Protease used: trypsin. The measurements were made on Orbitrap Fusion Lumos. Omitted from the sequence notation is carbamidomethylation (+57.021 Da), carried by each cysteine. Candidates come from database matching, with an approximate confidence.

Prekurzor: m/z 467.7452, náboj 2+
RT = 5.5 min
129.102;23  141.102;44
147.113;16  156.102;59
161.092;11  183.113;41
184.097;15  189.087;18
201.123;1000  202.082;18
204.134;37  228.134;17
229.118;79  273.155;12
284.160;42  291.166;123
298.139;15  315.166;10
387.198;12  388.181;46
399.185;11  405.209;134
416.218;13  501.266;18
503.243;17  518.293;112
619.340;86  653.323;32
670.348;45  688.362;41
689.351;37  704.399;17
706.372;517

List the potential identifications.
DISTLNSGK 99%

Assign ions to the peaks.
m/z 147.113: y(1)
m/z 204.134: y(2)
m/z 291.166: y(3)
m/z 405.209: y(4)
m/z 518.293: y(5)
m/z 619.340: y(6)
m/z 706.372: y(7)
m/z 229.118: b(2)
m/z 129.102: y(1)-H2O
m/z 273.155: y(3)-H2O
m/z 387.198: y(4)-H2O
m/z 388.181: y(4)-NH3
m/z 501.266: y(5)-NH3
m/z 688.362: y(7)-H2O
m/z 689.351: y(7)-NH3
m/z 298.139: b(3)-H2O
m/z 399.185: b(4)-H2O
m/z 201.123: a(2)
m/z 161.092: internal ST-CO
m/z 189.087: internal ST
m/z 202.082: internal NS
m/z 228.134: internal LN
m/z 315.166: internal LNS

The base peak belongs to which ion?
You are looking at a(2) at m/z 201.123, which corresponds to the first 2 residues (DI), charge 1+, minus CO.

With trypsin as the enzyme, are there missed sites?
No site was missed.

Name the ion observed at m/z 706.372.
m/z 706.372 represents y(7), namely the last 7 residues (STLNSGK), charge 1+.